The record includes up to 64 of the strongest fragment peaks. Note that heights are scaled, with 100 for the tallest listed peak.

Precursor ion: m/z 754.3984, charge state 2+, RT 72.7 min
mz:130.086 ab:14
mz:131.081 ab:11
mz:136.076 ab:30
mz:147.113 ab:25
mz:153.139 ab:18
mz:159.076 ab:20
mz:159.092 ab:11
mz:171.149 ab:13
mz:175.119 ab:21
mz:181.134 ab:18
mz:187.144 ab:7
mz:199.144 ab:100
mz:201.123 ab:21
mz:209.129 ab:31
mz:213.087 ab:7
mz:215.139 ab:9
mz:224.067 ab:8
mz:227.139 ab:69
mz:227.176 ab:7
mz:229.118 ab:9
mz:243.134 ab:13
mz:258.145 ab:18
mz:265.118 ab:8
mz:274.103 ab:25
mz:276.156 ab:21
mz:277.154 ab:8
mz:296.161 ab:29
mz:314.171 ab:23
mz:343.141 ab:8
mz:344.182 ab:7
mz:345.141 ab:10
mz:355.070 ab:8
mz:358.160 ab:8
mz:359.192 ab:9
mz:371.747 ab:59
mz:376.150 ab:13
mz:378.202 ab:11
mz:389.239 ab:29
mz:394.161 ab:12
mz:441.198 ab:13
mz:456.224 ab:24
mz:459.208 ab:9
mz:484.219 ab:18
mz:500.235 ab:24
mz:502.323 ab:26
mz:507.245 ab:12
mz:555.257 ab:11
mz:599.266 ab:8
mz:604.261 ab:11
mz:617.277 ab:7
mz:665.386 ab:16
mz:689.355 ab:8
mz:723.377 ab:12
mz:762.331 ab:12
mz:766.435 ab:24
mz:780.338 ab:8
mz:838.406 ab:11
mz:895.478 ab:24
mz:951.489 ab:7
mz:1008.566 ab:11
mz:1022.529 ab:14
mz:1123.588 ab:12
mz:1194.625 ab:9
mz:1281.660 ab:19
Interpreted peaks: 147.113 [y1], 276.156 [y2], 389.239 [y3], 502.323 [y4], 665.386 [y5], 766.435 [y6], 895.478 [y7], 1008.566 [y8], 1123.588 [y9], 1194.625 [y10], 1281.660 [y11], 227.139 [b2], 314.171 [b3], 500.235 [b5], 130.086 [y1-NH3], 258.145 [y2-H2O], 209.129 [b2-H2O], 296.161 [b3-H2O], 199.144 [a2], 131.081 [int(AS-CO)], 159.076 [int(AS)], 201.123 [int(DI-CO)], 215.139 [int(IE-CO)], 227.176 [int(LL)], 229.118 [int(DI)], 243.134 [int(IE)], 265.118 [int(TY)], 274.103 [int(SAD)], 277.154 [int(YL)], 344.182 [int(IET)], 345.141 [int(ASAD)], 358.160 [int(DIE)], 376.150 [int(ETY-H2O)], 378.202 [int(TYL)], 394.161 [int(ETY)], 459.208 [int(DIET)], 507.245 [int(IETY)], 136.076 [imm(Y)]
ID: [+42.0106]-LASADIETYLLEK, 99%
PTMs: acetylation on the N-terminus
Chemical formula: C68H110N14O24
Mass error: +0.3 ppm
Backbone bonds with an ion: 11 of 12
Measured neutral mass: 1506.782 Da

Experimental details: The sample material stems from Homo sapiens. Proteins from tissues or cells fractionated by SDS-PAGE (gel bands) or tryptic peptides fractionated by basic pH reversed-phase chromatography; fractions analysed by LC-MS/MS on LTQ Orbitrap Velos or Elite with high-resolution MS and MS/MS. Sample details: clinical group: histologically normal; time: fetal; material: heart; extract: SDS-PAGE gel protein fractionation; method: gel fractionation, LTQ Orbitrap Velos; fraction: 09. Proteolysis was carried out with trypsin. Fragmented using HCD.